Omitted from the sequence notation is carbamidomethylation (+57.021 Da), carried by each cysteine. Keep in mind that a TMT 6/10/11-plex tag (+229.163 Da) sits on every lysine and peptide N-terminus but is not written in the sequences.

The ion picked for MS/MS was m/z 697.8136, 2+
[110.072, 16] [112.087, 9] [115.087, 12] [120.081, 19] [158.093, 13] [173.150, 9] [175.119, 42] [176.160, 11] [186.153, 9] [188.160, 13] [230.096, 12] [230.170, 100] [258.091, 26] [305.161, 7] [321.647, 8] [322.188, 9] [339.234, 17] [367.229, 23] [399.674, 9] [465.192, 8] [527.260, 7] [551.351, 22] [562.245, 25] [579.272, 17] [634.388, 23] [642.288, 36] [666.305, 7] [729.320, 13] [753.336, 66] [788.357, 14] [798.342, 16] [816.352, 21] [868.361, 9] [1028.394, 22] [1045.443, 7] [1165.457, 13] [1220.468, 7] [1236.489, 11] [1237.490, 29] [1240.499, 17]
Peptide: HCDSSPCFR (confidence 99%)
Calculated monoisotopic mass: 1393.6070 Da
Mass error: +4.1 ppm
Share of listed intensity explained: 75%
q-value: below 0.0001
Annotated peaks:
imm. H 110.072
imm. R-NH3 112.087
imm. F 120.081
y_1-NH3 158.093
y_1 175.119
int. PC-CO 230.096
whole tag 230.170
int. PC 258.091
y_2-NH3 305.161
y_2 322.188
a_1 339.234
b_1 367.229
b_5-H2O^2 399.674
y_3-NH3 465.192
b_2 527.260
y_4-NH3 562.245
y_4 579.272
b_3 642.288
y_5 666.305
b_4 729.320
y_6 753.336
a_5 788.357
b_5-H2O 798.342
b_5 816.352
y_7 868.361
y_8 1028.394

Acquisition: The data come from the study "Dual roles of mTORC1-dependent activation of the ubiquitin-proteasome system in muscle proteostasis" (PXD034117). The sample was sourced from Mus musculus. Sample conditions: material: skeletal muscle. Digestion was done with trypsin. Instrument for these spectra: Q Exactive HF.